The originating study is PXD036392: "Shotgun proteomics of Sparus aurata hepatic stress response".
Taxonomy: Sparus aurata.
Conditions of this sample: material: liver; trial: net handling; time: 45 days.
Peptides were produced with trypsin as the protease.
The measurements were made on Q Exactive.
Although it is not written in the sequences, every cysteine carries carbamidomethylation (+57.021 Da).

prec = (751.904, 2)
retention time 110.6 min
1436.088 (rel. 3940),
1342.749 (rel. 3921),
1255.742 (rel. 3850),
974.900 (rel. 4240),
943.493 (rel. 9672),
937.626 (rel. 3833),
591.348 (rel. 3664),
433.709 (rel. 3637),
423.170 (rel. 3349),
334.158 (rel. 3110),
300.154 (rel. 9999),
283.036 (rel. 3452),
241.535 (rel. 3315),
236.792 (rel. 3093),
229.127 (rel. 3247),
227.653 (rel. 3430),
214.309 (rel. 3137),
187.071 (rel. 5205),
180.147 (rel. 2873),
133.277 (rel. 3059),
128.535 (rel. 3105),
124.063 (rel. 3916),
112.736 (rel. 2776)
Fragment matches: 943.493 -> y_8+, 187.071 -> b_2+, 300.154 -> b_3+
First choice: DALLFPSFIHSQK, 90%
Chemical formula: C71H107N17O19; Calculated monoisotopic mass: 1501.7929 Da